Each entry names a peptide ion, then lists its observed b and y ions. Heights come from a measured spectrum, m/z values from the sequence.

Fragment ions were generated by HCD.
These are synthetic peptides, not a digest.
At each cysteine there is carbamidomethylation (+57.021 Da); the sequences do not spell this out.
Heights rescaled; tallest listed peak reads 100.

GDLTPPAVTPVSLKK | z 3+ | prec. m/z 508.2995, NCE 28
147.113 5 y1
173.056 3 b2
275.208 2 y2
286.140 7 b3
336.226 5 y6++
386.750 2 y7++
387.187 10 b4
388.292 1 y3
475.324 3 y4
520.329 14 y10++
568.856 100 y11++
574.392 1 y5
619.379 9 y12++
652.330 1 b7
671.445 11 y6
772.493 4 y7
871.561 3 y8
942.598 2 y9
1039.651 10 y10
1136.704 1 y11

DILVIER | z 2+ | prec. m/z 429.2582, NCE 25
175.119 2 y1
229.118 60 b2
315.203 20 y5++
371.745 8 y6++
629.398 100 y5
742.482 1 y6

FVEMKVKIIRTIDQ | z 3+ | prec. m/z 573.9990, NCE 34
147.076 100 y1
247.144 50 b2
262.103 20 y2
376.187 24 b3
493.803 5 y8++
507.227 4 b4
607.385 31 y10++
622.881 2 b10++
632.336 26 y5
635.322 5 b5
672.905 37 y11++
673.405 29 b11++
729.947 3 b12++
734.391 11 b6
737.427 92 y12++
745.420 62 y6
786.961 54 y13++
787.460 52 b13++
858.504 65 y7
986.599 75 y8
1085.668 48 y9
1213.763 10 y10
1345.802 3 b11

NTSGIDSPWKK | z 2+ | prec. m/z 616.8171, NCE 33
147.113 21 y1
216.098 81 b2
275.208 17 y2
303.130 4 b3
360.151 7 b4
380.703 1 y6++
437.245 3 y7++
461.287 6 y3
465.756 8 y8++
473.235 3 b5
509.272 29 y9++
558.340 34 y4
559.796 25 y10++
588.262 2 b6
645.372 42 y5
675.294 1 b7
760.399 47 y6
873.483 13 y7
930.504 55 y8
958.427 1 b9
1017.536 100 y9
1086.521 2 b10
1118.584 3 y10

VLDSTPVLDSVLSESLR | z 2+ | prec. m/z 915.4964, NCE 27
175.119 2 y1
213.160 12 b2
288.203 1 y2
328.187 18 b3
375.235 4 y3
415.219 4 b4
503.264 1 y9++
504.278 3 y4
516.266 10 b5
591.310 11 y5
613.319 2 b6
657.867 29 y12++
704.394 10 y6
708.391 5 y13++
712.388 3 b7
803.462 3 y7
809.420 1 y15++
825.472 2 b8
865.962 1 y16++
890.494 11 y8
940.499 1 b9
1005.521 18 y9
1027.531 1 b10
1118.605 17 y10
1126.599 1 b11
1217.674 4 y11
1239.683 1 b12
1314.726 100 y12
1415.774 6 y13
1502.806 4 y14
1617.833 7 y15

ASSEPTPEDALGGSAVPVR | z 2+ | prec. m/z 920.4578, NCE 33
159.076 11 b2
175.119 15 y1
246.108 5 b3
274.187 1 y2
371.240 91 y3
375.151 13 b4
470.309 10 y4
472.204 3 b5
541.346 8 y5
573.251 7 b6
628.378 9 y6
634.336 46 y13++
684.859 5 y14++
685.399 21 y7
733.386 9 y15++
742.421 82 y8
799.347 2 b8
855.505 34 y9
926.542 38 y10
1041.569 24 y11
1098.495 1 b11
1170.611 9 y12
1267.664 100 y13
1368.712 12 y14
1465.765 51 y15

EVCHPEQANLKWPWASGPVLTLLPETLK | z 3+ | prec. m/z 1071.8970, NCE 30
147.113 11 y1
260.197 5 y2
361.245 12 y3
389.149 13 b3
526.208 31 b4
587.340 100 y5
700.424 20 y6
746.854 19 b12++
752.303 6 b6
795.380 8 b13++
861.495 12 y16++
880.362 13 b7
888.420 5 b14++
914.556 20 y8
951.399 7 b8
954.535 6 y17++
1027.640 10 y9
1065.442 17 b9
1150.568 15 b20++
1178.526 41 b10
1223.761 20 y11
1280.782 21 y12
1306.621 21 b11
1367.814 28 y13
1438.852 13 y14
1492.700 10 b12
1624.931 8 y15
1721.984 27 y16

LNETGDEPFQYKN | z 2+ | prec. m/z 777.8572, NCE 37
133.061 4 y1
228.134 100 b2
261.156 51 y2
357.177 22 b3
398.703 2 y6++
424.219 31 y3
458.225 2 b4
552.278 14 y4
630.273 3 b6
699.346 5 y5
759.316 3 b7
796.399 38 y6
925.441 7 y7
1040.468 3 y8
1097.490 12 y9
1198.537 10 y10
1327.580 3 y11
1441.623 1 y12

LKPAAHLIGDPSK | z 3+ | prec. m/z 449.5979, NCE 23
147.113 1 y1
234.145 1 y2
242.186 14 b2
309.690 1 b6++
331.198 15 y3
365.211 1 y7++
366.232 1 b7++
422.774 1 b8++
433.740 1 y8++
446.225 1 y4
469.259 1 y9++
503.246 2 y5
504.777 1 y10++
508.798 8 b10++
553.304 100 y11++
616.330 3 y6
617.351 2 y12++
618.372 1 b6
729.414 2 y7
866.473 1 y8
937.510 1 y9

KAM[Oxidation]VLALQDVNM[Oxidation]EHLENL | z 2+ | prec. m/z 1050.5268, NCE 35
132.102 14 y1
200.139 44 b2
246.145 23 y2
347.175 73 b3
446.243 67 b4
493.771 17 b9++
559.327 82 b5
625.330 100 y5
630.364 83 b6
743.448 40 b7
754.373 19 y6
806.895 35 b14++
871.507 15 b8
901.408 17 y7
986.534 41 b9
1015.451 18 y8
1085.602 25 b10
1114.520 14 y9

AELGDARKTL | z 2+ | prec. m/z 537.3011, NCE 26
132.102 1 y1
201.087 51 b2
233.150 6 y2
294.695 1 y5++
314.171 8 b3
352.208 1 y6++
361.245 1 y3
371.193 2 b4
380.719 11 y7++
421.230 1 b8++
437.261 100 y8++
471.754 20 b9++
486.219 4 b5
501.783 20 y9++
517.346 2 y4
557.257 1 b6
588.383 19 y5
703.410 9 y6
713.358 2 b7
760.431 56 y7
841.453 8 b8
873.515 44 y8
942.500 1 b9
1002.558 1 y9

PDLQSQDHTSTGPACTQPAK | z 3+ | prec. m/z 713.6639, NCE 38
147.113 30 y1
213.087 100 b2
218.150 21 y2
315.203 99 y3
326.171 26 b3
436.718 7 y8++
443.261 3 y4
454.230 12 b4
461.207 7 b8++
465.229 2 y9++
511.731 3 b9++
544.309 7 y5
555.247 3 b10++
559.269 3 y11++
634.281 7 b12++
669.320 7 b6
678.322 8 y13++
704.340 16 y6
718.326 7 b14++
775.377 8 y7
784.347 12 b7
843.381 8 y16++
872.429 18 y8
921.406 6 b8
929.451 22 y9
963.952 2 y18++
1021.466 6 y19++
1022.454 5 b9
1030.499 9 y10
1117.531 20 y11
1218.578 13 y12
1355.637 5 y13

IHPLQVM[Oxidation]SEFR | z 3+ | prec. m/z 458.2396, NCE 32
175.119 17 y1
251.150 78 b2
295.176 9 b5++
322.187 61 y2
343.152 3 y5++
344.711 2 b6++
348.203 6 b3
392.687 2 y6++
451.230 15 y3
461.287 17 b4
538.262 100 y4
561.784 3 y9++
589.346 37 b5
685.297 34 y5
688.414 18 b6
784.366 12 y6
912.424 6 y7
1025.508 2 y8